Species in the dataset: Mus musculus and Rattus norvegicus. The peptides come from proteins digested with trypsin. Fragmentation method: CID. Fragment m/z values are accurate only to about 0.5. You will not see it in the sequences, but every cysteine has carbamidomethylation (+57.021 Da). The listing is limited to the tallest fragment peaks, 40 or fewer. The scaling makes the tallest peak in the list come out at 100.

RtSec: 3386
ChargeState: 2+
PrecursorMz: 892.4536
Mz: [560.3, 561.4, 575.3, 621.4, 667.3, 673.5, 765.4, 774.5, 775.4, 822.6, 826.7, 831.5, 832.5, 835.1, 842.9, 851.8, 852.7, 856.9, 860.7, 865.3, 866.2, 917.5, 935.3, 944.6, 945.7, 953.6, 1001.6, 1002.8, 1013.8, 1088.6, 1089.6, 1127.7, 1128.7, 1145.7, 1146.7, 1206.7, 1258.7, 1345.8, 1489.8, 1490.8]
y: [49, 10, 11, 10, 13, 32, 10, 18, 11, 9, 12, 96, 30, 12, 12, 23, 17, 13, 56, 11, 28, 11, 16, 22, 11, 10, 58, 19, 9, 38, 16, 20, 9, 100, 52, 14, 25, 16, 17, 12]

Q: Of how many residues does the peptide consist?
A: 18 residues long.

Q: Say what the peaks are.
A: y5 (560.3), y5 iso1 (561.4), b6-H2O (621.4), y6 (673.5), b8-H2O (765.4), y7 (774.5), y7 iso1 (775.4), y8 (831.5), y8 iso1 (832.5), y9 (944.6), y9 iso1 (945.7), b10 (953.6), y10 (1001.6), y10 iso1 (1002.8), y11 (1088.6), y11 iso1 (1089.6), y12-H2O (1127.7), y12 (1145.7), y12 iso1 (1146.7), b13-H2O (1206.7), y13 (1258.7), y14 (1345.8), y16 (1489.8), y16 iso1 (1490.8)

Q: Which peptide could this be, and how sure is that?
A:
1. FM[Oxidation]GSSLGSGLGTLGNTIR, 99%